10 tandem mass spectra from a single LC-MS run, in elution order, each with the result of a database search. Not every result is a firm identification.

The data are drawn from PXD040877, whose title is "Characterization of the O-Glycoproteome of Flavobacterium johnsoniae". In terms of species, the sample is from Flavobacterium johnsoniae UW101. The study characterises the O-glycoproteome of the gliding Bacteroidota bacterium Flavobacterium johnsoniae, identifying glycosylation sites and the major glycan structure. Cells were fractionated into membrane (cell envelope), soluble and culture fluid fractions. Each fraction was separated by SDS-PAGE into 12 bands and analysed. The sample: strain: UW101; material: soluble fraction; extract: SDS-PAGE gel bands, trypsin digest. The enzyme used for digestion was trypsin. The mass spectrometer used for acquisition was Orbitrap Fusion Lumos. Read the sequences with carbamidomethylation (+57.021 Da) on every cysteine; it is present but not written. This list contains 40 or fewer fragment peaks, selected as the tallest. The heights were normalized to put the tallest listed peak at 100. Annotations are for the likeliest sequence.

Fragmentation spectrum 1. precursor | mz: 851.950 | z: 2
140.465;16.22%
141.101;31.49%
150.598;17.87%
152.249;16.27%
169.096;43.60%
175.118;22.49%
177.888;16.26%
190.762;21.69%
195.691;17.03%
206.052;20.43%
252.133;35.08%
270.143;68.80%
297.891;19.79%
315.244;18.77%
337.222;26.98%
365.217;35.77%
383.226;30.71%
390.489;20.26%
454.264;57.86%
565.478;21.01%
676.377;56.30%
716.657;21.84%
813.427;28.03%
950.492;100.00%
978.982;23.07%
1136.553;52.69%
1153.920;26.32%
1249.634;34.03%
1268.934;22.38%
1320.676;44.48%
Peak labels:
175.118: y_1
676.377: y_6
813.427: y_7
950.492: y_8
1136.553: y_10
1249.634: y_11
1320.676: y_12
169.096: b_2
270.143: b_3
383.226: b_4
454.264: b_5
252.133: b_3-H2O
365.217: b_4-H2O
141.101: a_2
Interpretation: (+26.02)-AATIALADHHGPAYLR
How sure: 90%

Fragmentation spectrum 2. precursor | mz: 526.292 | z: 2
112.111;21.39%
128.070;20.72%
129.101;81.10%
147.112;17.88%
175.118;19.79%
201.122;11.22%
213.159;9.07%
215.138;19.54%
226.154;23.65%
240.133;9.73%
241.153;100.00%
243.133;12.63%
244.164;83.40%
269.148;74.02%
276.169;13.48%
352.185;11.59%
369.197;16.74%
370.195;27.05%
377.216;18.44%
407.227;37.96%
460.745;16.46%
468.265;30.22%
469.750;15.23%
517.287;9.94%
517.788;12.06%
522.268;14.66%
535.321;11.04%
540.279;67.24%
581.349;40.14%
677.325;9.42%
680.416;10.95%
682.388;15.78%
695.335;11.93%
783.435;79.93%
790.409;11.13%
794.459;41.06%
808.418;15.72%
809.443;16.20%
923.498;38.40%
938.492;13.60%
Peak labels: no assignments
Interpretation: no peptide assigned

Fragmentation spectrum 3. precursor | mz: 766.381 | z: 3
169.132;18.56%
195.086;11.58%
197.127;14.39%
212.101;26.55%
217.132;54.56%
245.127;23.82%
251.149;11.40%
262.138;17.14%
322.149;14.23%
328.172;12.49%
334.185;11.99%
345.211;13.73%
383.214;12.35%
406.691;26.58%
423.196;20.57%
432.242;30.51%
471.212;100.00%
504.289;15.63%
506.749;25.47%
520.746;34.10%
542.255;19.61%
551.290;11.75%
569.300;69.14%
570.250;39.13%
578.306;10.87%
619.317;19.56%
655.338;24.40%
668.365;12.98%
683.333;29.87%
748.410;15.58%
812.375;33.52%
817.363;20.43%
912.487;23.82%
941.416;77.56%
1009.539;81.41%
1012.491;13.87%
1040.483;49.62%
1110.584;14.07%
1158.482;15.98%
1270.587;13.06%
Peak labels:
262.138: y_2
432.242: y_4
569.300: y_5
668.365: y_6
383.214: y_7(2+)
912.487: y_8
1009.539: y_9
1110.584: y_10
570.250: b_5
683.333: b_6
812.375: b_7
406.691: b_7(2+)
941.416: b_8
471.212: b_8(2+)
1040.483: b_9
520.746: b_9(2+)
551.290: y_5-H2O
1270.587: b_11-H2O
542.255: a_5
655.338: a_6
1012.491: a_9
169.132: int. PV-CO
195.086: int. HG
197.127: int. PV
217.132: int. PF-CO
245.127: int. PF
251.149: int. HI
334.185: int. PVH
423.196: int. HGLD
504.289: int. PVHGL
578.306: int. PFPVH
619.317: int. PVHGLD
Interpretation: AAHH(+15.99)HIEEVFTPFPVHGLDK
How sure: 25%
Also possible: AAH(+15.99)HHIEEVFTPFPVHGLDK (prob. 25%); AAHHH(+15.99)IEEVFTPFPVHGLDK (prob. 25%)
The doubt is over which residue is modified.

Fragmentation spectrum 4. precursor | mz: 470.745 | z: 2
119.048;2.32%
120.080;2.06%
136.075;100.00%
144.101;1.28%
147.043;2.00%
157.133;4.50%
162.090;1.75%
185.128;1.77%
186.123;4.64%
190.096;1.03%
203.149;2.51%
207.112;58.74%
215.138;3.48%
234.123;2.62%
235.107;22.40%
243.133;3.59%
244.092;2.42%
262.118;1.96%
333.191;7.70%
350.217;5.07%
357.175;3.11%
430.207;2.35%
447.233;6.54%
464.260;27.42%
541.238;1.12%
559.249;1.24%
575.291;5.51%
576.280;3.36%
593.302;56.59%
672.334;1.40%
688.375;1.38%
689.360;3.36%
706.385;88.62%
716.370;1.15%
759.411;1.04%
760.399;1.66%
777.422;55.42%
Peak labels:
203.149: y_1
350.217: y_2
464.260: y_3
593.302: y_4
706.385: y_5
777.422: y_6
235.107: b_2
186.123: y_1-NH3
333.191: y_2-NH3
447.233: y_3-NH3
575.291: y_4-H2O
576.280: y_4-NH3
688.375: y_5-H2O
689.360: y_5-NH3
759.411: y_6-H2O
760.399: y_6-NH3
207.112: a_2
157.133: int. AI-CO
185.128: int. AI
215.138: int. IE-CO
234.123: int. NF-CO
243.133: int. IE
244.092: int. EN
262.118: int. NF
357.175: int. IEN
120.080: F immonium
136.075: Y immonium
Interpretation: YAIENFR(+28.03)
How sure: 90%

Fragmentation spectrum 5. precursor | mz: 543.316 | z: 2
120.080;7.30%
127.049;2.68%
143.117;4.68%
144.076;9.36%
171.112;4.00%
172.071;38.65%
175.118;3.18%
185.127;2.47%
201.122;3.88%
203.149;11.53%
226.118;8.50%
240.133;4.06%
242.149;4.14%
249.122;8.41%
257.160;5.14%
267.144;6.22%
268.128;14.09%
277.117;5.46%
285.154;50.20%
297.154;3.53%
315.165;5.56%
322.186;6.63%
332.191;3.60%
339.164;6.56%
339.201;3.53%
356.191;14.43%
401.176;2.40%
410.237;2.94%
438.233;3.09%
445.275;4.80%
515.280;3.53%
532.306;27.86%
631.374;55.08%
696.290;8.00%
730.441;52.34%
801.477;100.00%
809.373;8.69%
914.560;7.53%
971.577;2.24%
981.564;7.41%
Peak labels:
203.149: y_1
332.191: y_2
445.275: y_3
532.306: y_4
631.374: y_5
730.441: y_6
801.477: y_7
914.560: y_8
971.577: y_9
172.071: b_2
285.154: b_3
356.191: b_4
315.165: y_2-NH3
515.280: y_4-NH3
267.144: b_3-H2O
268.128: b_3-NH3
339.164: b_4-NH3
438.233: b_5-NH3
144.076: a_2
257.160: a_3
143.117: int. GL-CO
171.112: int. GL
185.127: int. LA
201.122: int. SI
242.149: int. GLA
Interpretation: NGLAVVSIER(+28.03)
How sure: 90%

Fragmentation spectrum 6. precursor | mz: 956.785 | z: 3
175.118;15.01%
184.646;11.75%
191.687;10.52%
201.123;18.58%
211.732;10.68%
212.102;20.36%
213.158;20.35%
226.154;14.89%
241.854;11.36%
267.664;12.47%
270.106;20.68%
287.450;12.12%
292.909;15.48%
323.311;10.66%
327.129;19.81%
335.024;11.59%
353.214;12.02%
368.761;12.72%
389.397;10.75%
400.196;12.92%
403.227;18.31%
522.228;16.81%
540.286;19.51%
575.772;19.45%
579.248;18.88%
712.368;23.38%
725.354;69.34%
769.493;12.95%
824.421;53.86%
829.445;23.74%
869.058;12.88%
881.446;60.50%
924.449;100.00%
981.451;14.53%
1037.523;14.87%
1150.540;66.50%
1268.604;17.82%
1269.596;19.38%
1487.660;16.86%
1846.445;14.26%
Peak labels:
403.227: y_4
540.286: y_5
712.368: y_7
924.449: y_9
1037.523: y_10
1268.604: y_12
212.102: b_2
725.354: b_6
824.421: b_7
881.446: b_8
1150.540: b_11
575.772: b_11(2+)
1487.660: b_14
201.123: y_2-NH3
270.106: int. PGD
327.129: int. GPGD
522.228: int. PDTAH
579.248: int. PDTAHG
1269.596: y_12 M+1
Interpretation: (+26.02)-NAIREDVGPGDYSSLACIPDTAHGQAK
How sure: 40%

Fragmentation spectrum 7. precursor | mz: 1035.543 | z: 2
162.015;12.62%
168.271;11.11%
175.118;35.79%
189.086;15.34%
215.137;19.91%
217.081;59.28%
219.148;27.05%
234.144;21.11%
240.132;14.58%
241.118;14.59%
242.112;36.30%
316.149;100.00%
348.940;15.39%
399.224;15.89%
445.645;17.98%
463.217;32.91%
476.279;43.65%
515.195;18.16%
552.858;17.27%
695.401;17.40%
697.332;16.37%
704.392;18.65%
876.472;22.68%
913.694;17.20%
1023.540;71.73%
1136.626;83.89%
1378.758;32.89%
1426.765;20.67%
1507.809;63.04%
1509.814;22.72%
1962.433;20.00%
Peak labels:
175.118: y_1
476.279: y_4
704.392: y_6
876.472: y_8
1023.540: y_9
1136.626: y_10
1378.758: y_12
1507.809: y_13
217.081: b_2
316.149: b_3
463.217: b_4
189.086: a_2
215.137: int. TL
Interpretation: SEVFVENKLFATLDTTVR at M+1
How sure: 99%

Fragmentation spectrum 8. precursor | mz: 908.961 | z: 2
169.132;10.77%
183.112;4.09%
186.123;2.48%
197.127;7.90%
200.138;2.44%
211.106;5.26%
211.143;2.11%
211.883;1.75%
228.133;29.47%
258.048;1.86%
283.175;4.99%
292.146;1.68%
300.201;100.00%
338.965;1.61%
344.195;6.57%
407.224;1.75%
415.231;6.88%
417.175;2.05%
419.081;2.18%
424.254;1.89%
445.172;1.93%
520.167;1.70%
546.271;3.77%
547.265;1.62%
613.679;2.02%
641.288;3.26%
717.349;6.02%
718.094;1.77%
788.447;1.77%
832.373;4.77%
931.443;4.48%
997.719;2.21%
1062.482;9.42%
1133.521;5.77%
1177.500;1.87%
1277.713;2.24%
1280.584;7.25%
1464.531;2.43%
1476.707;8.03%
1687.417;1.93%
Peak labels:
300.201: y_2
415.231: y_3
717.349: y_6
832.373: y_7
931.443: y_8
1062.482: y_9
1133.521: y_10
1280.584: y_11
1476.707: y_13
228.133: b_2
186.123: y_1-NH3
283.175: y_2-NH3
211.106: b_2-NH3
200.138: a_2
169.132: int. PV-CO
197.127: int. PV
211.143: int. IP
344.195: int. PVF
417.175: int. AMVD
424.254: int. NIPV
546.271: int. PVFAM
Interpretation: LNIPVFAMVDTNSDPR(+28.03)
How sure: 90%

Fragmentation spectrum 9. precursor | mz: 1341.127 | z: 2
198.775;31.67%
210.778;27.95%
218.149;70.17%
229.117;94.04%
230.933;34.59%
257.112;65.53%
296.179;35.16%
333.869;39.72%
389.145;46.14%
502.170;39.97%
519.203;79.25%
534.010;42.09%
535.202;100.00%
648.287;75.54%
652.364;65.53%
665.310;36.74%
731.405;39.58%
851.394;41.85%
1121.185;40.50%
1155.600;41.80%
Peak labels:
218.149: y_2
652.364: y_6
1155.600: y_10
257.112: b_2
535.202: b_4
648.287: b_5
229.117: a_2
389.145: int. DLC
Interpretation: (+42.01)-DVYDLCILDVM(+15.99)MPYKDGYTLAK
How sure: 20%
Also possible: (+42.01)-DVYDLCILDVMM(+15.99)PYKDGYTLAK (prob. 20%)
The doubt is over which residue is modified.

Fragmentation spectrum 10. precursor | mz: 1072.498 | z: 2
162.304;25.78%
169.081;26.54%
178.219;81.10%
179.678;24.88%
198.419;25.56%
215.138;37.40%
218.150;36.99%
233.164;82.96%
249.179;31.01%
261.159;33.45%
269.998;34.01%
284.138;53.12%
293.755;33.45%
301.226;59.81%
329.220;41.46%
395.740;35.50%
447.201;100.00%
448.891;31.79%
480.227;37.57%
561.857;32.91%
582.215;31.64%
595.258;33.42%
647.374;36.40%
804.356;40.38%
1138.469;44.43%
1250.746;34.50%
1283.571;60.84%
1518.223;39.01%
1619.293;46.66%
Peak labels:
218.150: y_2
480.227: y_4
595.258: y_5
1283.571: y_10
261.159: b_2
233.164: a_2
447.201: int. PWY
804.356: int. PWYIED
Interpretation: FLSDN(+0.98)GILPWYIEDMMAK
How sure: 85%